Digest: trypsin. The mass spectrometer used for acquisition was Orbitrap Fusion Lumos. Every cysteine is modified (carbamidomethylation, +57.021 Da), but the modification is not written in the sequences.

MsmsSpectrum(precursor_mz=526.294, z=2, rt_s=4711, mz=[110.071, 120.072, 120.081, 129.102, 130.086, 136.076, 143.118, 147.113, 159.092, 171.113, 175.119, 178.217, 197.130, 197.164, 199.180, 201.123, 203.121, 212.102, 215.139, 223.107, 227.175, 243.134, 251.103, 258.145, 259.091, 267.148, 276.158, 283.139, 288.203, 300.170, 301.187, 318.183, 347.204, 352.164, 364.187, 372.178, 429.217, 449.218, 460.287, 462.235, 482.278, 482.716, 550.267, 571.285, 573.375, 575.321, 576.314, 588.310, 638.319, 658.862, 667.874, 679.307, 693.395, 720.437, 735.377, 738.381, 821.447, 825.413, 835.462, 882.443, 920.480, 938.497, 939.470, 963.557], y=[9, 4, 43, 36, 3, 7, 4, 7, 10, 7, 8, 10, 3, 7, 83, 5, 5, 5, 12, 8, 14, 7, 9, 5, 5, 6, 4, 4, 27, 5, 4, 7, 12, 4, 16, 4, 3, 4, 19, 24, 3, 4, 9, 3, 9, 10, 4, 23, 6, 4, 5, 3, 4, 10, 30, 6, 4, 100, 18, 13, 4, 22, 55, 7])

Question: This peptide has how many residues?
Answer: Residues: 8.

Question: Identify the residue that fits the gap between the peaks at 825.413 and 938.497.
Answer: The spacing comes out at 113.084. That corresponds to leucine or isoleucine (L/I), residue mass 113.084.

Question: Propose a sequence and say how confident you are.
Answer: IISYLWEK
ID confidence: 0.99

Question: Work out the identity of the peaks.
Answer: 147.113 = y1; 276.158 = y2; 462.235 = y3; 575.321 = y4; 738.381 = y5; 825.413 = y6; 938.497 = y7; 227.175 = b2; 129.102 = y1-H2O; 130.086 = y1-NH3; 258.145 = y2-H2O; 920.480 = y7-H2O; 199.180 = a2; 364.187 = int. ISY; 550.267 = int. SYLW; 136.076 = imm Y; 159.092 = imm W
Another precursor seems to contribute: IGFFQGDIR [z=2] - 171.113 = b2; 175.119 = y1; 288.203 = y2; 318.183 = b3; 588.310 = y5; 735.377 = y6; 882.443 = y7; 939.470 = y8